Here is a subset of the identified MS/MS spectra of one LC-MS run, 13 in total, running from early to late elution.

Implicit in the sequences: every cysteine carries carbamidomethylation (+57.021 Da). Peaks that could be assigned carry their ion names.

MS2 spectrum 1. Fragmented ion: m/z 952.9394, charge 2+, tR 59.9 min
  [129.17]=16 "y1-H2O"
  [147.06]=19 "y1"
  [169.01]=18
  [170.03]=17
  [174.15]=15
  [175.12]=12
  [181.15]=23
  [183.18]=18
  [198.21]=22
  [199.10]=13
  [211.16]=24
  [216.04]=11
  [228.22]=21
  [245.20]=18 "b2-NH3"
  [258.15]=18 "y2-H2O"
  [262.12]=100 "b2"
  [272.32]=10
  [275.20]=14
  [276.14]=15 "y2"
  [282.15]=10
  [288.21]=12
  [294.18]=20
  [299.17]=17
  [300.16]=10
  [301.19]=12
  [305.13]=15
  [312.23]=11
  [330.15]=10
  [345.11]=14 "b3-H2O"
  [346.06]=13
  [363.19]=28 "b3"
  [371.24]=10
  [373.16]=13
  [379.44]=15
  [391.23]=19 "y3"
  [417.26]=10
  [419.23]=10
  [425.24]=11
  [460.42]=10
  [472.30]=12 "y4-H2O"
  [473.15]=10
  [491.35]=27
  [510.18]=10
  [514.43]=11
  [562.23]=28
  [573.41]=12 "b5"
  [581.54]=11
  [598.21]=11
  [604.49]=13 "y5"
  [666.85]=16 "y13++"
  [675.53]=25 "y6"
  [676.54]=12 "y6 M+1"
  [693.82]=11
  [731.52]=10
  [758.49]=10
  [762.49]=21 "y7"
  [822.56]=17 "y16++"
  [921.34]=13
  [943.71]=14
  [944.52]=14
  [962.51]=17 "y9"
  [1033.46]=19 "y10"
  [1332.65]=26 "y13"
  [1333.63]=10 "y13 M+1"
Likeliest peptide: NM[+15.9949]TPLPAMAEASANVDEK
Assignment confidence: high
Molecular formula: C78H129N21O30S2
Intensity explained: 42%
Bonds covered: 11 of 17
Stretches of unproven order: N1-M2, P4-L5, P6-M8, E10-A11, N14-V15

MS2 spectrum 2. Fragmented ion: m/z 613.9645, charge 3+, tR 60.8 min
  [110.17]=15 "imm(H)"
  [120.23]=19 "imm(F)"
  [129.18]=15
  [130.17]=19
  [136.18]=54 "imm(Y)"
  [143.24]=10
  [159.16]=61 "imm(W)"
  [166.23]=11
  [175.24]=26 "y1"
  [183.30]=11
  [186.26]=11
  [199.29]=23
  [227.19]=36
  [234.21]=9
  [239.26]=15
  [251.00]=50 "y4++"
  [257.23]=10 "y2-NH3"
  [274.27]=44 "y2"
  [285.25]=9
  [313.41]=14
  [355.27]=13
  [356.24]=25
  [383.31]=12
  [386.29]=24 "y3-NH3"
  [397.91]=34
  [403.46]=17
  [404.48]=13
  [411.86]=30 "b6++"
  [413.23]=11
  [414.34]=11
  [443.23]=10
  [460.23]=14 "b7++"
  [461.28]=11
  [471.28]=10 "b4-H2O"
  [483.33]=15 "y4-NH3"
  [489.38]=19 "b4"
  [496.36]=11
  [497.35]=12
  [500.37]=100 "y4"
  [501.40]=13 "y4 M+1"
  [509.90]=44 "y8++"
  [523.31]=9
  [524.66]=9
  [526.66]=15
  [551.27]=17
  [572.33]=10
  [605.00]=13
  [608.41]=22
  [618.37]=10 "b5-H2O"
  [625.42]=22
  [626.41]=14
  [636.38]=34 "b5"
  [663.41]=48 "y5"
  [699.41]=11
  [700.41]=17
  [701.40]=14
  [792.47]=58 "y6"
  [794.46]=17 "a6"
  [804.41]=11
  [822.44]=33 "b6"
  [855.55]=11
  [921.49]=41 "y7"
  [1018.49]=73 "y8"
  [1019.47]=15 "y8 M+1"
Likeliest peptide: LHTHFWPEEYPEVR
Assignment confidence: high
Molecular formula: C87H118N22O23
Intensity explained: 61%
Bonds covered: 9 of 13
Stretches of unproven order: L1-H4, P11-E12

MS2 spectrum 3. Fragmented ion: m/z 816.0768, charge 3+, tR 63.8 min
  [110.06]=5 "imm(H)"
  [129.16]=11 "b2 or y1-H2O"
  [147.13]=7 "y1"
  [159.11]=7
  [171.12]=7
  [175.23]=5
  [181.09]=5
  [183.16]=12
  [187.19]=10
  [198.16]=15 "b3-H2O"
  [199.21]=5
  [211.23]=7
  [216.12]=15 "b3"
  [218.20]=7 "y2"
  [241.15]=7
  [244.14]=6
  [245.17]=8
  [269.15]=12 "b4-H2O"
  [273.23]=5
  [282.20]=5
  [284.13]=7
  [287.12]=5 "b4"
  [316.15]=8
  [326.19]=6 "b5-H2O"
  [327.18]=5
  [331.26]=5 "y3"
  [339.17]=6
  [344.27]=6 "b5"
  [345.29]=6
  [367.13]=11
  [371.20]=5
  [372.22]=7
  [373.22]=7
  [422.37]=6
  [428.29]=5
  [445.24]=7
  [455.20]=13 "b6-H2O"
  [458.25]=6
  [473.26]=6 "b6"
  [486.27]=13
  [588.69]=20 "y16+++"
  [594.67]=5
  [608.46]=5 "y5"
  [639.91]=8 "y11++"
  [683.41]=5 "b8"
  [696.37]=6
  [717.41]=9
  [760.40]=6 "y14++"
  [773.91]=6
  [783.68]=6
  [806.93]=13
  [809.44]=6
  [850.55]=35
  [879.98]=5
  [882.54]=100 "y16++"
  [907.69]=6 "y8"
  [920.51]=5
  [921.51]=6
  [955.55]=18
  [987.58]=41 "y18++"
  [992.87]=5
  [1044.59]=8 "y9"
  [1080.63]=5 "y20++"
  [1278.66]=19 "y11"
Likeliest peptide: GASAGEPIPM[+15.9949]AGIPHHAVENYLAK
Assignment confidence: high
Molecular formula: C108H168N30O33S
Intensity explained: 52%
Bonds covered: 13 of 23
Stretches of unproven order: G1-S3, P7-I8, P9-M10, A11-I13, P14-H15, A17-E19, N20-Y21

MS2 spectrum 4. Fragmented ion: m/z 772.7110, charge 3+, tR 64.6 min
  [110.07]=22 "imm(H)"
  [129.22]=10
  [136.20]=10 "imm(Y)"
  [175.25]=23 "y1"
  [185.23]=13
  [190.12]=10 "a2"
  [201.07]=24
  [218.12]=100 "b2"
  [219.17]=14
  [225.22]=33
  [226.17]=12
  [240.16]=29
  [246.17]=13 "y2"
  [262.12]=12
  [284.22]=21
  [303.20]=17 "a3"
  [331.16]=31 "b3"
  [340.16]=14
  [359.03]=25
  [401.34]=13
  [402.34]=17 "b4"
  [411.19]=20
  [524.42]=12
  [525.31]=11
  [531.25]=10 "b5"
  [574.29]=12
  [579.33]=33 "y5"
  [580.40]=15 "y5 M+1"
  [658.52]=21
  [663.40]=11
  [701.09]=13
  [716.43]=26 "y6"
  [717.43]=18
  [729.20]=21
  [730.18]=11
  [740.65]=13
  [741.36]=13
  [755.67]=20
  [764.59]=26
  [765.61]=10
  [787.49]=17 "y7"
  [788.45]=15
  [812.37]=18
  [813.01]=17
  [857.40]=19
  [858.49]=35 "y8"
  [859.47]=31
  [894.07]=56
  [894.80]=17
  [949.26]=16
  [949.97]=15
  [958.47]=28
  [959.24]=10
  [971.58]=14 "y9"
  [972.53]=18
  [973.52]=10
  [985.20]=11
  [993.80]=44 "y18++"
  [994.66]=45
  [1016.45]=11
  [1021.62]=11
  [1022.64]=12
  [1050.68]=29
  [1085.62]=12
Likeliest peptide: GCIAEYGSHEQLIAAHGLYAR
Assignment confidence: high
Molecular formula: C101H154N30O31S
Intensity explained: 34%
Bonds covered: 11 of 20
Stretches of unproven order: G1-C2, Y6-L12, G17-Y19

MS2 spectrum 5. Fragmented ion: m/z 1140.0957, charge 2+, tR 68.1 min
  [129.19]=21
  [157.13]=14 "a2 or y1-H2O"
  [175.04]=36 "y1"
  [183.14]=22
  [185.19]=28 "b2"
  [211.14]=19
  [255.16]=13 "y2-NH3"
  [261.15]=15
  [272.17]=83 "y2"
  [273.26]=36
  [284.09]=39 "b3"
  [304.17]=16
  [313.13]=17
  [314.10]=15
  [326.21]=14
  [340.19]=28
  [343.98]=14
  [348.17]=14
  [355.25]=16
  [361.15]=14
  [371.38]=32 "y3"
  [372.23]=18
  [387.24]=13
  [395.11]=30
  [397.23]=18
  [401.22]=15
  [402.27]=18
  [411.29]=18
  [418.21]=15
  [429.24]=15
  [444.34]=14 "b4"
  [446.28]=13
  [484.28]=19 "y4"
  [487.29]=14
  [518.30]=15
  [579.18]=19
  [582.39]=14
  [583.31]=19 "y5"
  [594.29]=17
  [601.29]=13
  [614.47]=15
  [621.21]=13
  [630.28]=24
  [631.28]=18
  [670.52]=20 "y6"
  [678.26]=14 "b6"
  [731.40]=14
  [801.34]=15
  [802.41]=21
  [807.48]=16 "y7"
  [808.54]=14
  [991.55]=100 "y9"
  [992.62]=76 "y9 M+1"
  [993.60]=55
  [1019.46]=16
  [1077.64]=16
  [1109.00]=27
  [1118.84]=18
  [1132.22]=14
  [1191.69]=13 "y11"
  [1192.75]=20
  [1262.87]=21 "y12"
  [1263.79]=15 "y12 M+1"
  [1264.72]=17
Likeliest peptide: LAVCSM[+15.9949]PLEASLPSHSVIVPR
Assignment confidence: high
Molecular formula: C99H167N27O30S2
Intensity explained: 40%
Bonds covered: 14 of 20
Stretches of unproven order: L1-A2, S5-M6, P7-E9, S11-L12, P13-S14

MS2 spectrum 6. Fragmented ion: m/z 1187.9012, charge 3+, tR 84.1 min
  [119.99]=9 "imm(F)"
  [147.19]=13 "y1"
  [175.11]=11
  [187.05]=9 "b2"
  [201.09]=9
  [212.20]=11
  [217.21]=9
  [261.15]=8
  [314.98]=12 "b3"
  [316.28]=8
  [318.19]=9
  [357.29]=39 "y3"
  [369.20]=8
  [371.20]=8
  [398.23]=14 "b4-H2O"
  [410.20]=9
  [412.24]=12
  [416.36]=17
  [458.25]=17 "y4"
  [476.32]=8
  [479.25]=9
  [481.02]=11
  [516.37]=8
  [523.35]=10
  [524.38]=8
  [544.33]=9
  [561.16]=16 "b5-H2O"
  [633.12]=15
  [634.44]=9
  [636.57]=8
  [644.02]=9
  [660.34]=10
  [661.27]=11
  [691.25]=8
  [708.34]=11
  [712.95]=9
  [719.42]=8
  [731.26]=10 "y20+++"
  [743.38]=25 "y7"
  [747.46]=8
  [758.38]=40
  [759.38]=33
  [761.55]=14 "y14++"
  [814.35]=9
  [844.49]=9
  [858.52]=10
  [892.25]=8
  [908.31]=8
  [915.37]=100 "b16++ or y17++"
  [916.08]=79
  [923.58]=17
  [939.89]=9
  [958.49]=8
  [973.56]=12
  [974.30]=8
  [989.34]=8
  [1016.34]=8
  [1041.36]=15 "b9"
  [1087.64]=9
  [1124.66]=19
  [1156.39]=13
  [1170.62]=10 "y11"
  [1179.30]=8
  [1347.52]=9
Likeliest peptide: GEQTYM[+15.9949]VSENESTFIPPNTIHALENPGMTPLK
Assignment confidence: fairly high
Molecular formula: C155H241N39O53S2
Intensity explained: 33%
Bonds covered: 10 of 31
Stretches of unproven order: G1-E2, T4-E9, N10-S12, T13-N18, T19-H21, A22-N25, P26-M28, P30-L31

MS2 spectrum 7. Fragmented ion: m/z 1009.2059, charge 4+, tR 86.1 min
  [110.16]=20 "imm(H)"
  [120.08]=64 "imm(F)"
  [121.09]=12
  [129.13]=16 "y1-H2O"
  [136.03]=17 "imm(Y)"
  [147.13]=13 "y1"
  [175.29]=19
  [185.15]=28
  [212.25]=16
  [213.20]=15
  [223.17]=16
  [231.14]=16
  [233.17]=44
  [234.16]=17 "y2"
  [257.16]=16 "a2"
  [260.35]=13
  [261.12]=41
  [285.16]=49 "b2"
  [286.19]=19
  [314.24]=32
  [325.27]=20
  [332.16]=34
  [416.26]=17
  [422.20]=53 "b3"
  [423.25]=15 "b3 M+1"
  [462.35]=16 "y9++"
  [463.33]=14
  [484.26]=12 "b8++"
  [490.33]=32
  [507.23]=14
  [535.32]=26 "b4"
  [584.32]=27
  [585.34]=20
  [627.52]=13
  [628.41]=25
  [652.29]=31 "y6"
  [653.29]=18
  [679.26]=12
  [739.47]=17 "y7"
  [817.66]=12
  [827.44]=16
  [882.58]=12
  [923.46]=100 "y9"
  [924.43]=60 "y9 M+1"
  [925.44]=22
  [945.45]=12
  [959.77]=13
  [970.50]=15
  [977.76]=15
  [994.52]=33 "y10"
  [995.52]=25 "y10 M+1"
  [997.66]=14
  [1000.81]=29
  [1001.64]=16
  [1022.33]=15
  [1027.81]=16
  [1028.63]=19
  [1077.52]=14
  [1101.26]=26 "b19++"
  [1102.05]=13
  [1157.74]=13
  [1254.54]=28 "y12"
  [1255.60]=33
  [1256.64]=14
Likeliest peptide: FHHISTDEVYGDLHTADDFFTETTPYAPSSPYSASK
Assignment confidence: fairly high
Molecular formula: C182H253N43O62
Intensity explained: 44%
Bonds covered: 12 of 35
Stretches of unproven order: F1-H2, S5-E8, V9-F19, F20-T24, P25-Y26, P28-S29, P31-A34

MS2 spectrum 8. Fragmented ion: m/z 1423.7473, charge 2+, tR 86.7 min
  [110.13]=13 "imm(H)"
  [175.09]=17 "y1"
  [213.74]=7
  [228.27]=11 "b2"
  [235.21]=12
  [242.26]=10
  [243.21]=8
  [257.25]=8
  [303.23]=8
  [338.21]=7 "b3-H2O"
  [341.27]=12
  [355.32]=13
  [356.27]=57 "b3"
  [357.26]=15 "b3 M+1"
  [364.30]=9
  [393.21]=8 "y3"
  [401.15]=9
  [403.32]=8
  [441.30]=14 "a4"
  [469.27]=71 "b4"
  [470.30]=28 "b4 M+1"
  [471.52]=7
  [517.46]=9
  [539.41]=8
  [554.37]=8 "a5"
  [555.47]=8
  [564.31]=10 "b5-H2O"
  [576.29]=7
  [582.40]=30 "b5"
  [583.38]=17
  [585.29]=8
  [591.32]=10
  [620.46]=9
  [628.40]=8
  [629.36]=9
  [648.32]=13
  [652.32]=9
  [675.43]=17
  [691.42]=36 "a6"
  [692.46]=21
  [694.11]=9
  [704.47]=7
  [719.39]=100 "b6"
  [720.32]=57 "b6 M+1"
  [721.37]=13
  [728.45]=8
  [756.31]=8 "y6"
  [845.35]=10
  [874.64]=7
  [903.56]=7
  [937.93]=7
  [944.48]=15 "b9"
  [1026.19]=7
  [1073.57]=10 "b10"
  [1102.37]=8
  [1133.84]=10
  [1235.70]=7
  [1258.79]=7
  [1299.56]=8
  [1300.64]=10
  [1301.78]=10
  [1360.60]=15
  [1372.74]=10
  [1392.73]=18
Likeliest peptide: VQQLIHPGAEALLLPNPISVEM[+15.9949]SAM[+15.9949]R
Assignment confidence: fairly high
Molecular formula: C124H208N34O38S2
Intensity explained: 54%
Bonds covered: 10 of 25
Stretches of unproven order: V1-Q2, P7-A9, A11-V20, E21-S23, A24-M25

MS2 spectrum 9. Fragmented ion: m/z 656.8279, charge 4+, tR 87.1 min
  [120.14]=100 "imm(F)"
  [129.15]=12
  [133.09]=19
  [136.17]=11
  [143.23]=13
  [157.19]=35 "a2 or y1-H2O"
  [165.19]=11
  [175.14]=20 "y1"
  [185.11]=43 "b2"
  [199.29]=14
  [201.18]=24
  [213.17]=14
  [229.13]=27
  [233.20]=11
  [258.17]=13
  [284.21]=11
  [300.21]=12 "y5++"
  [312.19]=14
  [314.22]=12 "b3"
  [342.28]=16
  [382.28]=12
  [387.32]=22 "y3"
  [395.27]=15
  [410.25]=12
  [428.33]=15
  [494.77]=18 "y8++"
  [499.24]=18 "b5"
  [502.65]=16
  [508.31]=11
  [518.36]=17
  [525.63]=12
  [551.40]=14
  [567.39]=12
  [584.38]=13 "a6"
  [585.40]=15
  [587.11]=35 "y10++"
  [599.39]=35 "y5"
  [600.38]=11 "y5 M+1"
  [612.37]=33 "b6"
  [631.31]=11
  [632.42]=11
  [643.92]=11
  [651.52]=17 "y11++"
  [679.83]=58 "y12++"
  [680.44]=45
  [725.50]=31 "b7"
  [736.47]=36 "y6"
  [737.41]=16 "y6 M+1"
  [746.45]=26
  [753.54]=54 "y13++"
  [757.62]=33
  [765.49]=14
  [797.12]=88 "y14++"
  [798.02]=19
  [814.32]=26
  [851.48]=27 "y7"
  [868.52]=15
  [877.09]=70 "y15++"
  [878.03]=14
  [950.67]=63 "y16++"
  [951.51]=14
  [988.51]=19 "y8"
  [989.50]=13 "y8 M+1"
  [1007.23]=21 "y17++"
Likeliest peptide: LAEQGIIFCSFGEAIHDHPDLVR
Assignment confidence: high
Molecular formula: C117H178N32O35S
Intensity explained: 61%
Bonds covered: 17 of 22
Stretches of unproven order: L1-A2, Q4-G5, A14-I15, P19-D20, L21-V22

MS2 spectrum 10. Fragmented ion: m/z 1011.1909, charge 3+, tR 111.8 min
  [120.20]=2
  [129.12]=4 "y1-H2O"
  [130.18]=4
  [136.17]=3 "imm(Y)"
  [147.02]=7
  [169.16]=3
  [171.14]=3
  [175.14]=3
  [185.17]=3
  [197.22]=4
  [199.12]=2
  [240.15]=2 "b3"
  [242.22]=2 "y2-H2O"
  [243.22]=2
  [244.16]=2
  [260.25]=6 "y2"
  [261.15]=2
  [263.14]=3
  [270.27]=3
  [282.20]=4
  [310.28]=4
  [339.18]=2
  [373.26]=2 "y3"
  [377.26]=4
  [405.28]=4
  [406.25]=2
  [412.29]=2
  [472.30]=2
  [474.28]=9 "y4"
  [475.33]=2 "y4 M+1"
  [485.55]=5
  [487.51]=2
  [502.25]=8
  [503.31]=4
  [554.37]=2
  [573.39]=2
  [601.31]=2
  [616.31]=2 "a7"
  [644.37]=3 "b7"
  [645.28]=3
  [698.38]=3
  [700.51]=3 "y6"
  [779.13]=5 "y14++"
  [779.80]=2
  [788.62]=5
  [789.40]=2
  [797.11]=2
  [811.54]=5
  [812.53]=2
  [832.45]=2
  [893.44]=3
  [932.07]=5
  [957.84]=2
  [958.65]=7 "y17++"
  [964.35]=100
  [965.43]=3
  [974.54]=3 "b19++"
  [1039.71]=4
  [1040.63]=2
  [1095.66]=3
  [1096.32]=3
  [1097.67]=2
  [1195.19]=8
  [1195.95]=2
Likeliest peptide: AAPPSGYPVLYMLDGNAVMDRLPETLLK
Assignment confidence: fairly high
Molecular formula: C137H219N33O40S2
Intensity explained: 18%
Bonds covered: 9 of 27
Stretches of unproven order: A1-P3, P4-Y7, P8-Y11, M12-D14, G15-M19, D20-L22, P23-E24, L27-K28

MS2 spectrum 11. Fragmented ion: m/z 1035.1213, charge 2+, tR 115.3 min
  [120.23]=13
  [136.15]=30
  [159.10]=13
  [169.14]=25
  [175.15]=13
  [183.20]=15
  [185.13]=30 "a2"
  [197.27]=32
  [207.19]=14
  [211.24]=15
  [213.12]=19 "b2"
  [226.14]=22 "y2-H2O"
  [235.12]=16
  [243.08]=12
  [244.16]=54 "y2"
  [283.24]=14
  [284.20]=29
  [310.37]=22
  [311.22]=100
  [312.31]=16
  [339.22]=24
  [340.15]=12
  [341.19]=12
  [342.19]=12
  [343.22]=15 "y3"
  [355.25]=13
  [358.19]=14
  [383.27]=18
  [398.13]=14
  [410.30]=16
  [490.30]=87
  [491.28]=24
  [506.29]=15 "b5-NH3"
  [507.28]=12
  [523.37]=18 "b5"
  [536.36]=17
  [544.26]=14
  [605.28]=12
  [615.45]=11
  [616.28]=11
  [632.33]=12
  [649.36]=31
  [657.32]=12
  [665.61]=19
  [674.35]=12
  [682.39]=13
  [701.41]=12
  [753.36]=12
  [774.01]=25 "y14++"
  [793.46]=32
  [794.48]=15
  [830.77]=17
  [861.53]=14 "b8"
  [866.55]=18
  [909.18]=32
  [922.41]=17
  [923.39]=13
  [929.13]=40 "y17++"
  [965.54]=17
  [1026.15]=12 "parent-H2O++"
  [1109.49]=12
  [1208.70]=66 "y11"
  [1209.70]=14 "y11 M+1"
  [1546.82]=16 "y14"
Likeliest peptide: VLPVNPQLPQTLLEALVPK
Assignment confidence: fairly high
Molecular formula: C97H165N23O26
Intensity explained: 26%
Bonds covered: 5 of 18
Stretches of unproven order: V1-L2, P3-N5, P6-L8, P9-L16, P18-K19

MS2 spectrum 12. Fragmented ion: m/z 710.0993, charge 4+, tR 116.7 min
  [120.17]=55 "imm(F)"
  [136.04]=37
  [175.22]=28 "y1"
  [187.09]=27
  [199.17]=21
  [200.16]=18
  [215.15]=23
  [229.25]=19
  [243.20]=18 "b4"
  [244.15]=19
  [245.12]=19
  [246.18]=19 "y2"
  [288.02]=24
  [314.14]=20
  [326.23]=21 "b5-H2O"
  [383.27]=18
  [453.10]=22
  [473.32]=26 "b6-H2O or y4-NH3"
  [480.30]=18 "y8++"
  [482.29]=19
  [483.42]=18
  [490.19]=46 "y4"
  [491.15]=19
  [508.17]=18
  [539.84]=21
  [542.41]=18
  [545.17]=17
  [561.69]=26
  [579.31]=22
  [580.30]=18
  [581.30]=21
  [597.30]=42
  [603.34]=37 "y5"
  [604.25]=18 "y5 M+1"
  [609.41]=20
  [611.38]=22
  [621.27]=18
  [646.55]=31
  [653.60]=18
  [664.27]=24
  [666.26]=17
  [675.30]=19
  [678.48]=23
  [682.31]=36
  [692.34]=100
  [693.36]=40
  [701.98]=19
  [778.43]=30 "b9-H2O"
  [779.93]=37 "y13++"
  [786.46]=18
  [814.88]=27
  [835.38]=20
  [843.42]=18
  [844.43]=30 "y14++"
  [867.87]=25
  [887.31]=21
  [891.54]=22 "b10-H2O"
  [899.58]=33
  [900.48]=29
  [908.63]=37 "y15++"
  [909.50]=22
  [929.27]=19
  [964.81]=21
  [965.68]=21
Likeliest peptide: GGAGTFGFTILQETTHLM[+15.9949]ENLLDEAR
Assignment confidence: fairly high
Molecular formula: C123H193N33O42S
Intensity explained: 27%
Bonds covered: 9 of 25
Stretches of unproven order: G1-G4, T5-L11, T14-M18, E19-L21, D23-E24

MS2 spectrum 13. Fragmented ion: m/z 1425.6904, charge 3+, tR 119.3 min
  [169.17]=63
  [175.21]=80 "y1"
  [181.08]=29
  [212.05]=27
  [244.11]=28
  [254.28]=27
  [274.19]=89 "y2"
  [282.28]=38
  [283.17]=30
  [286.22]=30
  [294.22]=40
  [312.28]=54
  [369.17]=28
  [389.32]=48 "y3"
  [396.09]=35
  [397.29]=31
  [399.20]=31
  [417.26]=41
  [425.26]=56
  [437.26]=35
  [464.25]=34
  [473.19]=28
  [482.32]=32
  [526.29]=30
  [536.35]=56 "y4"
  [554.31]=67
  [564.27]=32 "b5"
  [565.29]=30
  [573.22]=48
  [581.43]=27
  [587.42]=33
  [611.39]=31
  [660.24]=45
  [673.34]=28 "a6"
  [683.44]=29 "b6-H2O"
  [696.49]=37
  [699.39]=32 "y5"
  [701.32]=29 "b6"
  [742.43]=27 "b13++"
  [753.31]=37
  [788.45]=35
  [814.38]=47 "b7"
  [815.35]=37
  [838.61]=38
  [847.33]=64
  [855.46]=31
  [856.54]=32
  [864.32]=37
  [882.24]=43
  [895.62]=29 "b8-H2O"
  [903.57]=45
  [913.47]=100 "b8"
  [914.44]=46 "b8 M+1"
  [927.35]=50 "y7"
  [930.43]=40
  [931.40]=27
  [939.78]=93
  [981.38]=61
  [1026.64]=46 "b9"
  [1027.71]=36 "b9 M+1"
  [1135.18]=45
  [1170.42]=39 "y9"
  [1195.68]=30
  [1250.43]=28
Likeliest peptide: SFLESHLVLNNDNENPAIPTILEGLNFLNENNYM[+15.9949]DVR
Assignment confidence: fairly high
Molecular formula: C187H288N50O63S
Intensity explained: 32%
Bonds covered: 13 of 36
Stretches of unproven order: S1-S5, N10-N13, E14-L28, N29-E30

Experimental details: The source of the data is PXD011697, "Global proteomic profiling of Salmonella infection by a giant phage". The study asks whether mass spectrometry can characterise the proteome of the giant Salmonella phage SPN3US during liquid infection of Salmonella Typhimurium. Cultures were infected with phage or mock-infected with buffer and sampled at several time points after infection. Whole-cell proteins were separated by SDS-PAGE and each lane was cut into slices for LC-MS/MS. Conditions of this sample: organism: Salmonella enterica serovar Typhimurium; material: cells; medium: M9CA medium with glucose. The digest was prepared with trypsin. MS instrument: Orbitrap Fusion Lumos. Fragment m/z values are accurate only to about 0.5.